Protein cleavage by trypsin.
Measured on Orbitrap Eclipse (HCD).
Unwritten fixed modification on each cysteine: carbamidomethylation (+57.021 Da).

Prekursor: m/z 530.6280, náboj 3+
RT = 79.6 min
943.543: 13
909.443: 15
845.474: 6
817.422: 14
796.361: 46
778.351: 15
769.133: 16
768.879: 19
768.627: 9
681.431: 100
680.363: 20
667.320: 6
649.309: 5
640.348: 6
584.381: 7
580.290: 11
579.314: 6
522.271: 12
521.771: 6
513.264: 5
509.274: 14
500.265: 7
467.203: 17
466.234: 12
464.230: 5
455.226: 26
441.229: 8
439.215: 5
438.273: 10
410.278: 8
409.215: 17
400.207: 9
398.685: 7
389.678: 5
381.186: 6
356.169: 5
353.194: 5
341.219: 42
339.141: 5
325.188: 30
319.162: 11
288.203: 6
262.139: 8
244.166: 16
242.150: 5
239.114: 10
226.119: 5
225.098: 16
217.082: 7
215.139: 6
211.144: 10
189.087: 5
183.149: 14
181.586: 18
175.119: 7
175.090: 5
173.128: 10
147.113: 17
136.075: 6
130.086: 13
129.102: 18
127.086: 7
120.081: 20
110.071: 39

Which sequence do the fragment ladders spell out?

Neutral precursor mass: 1588.862 Da, from m/z 530.6280 at charge 3+.

y series, C-terminal residue first, counted from water plus a proton (19.018):
y1 147.113: +128.095 = K
y2 244.166: +97.053 = P
y? 584.381: +340.215 = a gap (residues unknown)
y? 681.431: +97.050 = P
Remaining mass between the last y ion and MH+: 908.44 = a gap (residues unknown)

We read the b series from the N-terminus, starting from a proton (1.007):
b2 225.098: +224.091 = perhaps H + S (order unknown)
b3 339.141: +114.043 = N
b4 467.203: +128.062 = Q
b5 580.290: +113.087 = L/I
b6 667.320: +87.030 = S
b7 796.361: +129.041 = E
b8 909.443: +113.082 = L/I

That gives {224.091}NQLSELP{340.215}PK; these steps do not settle the rest. L stands for leucine or isoleucine, which have the same mass.

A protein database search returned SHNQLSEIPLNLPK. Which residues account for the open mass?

- SH: calculated 224.091, observed 224.091
- LNL: calculated 340.211, observed 340.215
The peptide's calculated mass is 1588.857 Da.

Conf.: very high
Peaks accounted for: 110.071 = imm H | 129.102 = y1-H2O | 130.086 = y1-NH3 | 147.113 = y1 | 183.149 = internal IP-CO | 189.087 = internal SE-CO | 211.144 = internal IP | 217.082 = internal SE | 225.098 = b2 | 242.150 = internal QL | 244.166 = y2 | 325.188 = internal PLN | 339.141 = b3 | 341.219 = y6++ | 389.678 = b7-H2O++ | 398.685 = b7++ | 438.273 = internal IPLN | 455.226 = b8++ | 467.203 = b4 | 580.290 = b5 | 584.381 = y5 | 649.309 = b6-H2O | 667.320 = b6 | 681.431 = y6 | 778.351 = b7-H2O | 796.361 = b7 | 909.443 = b8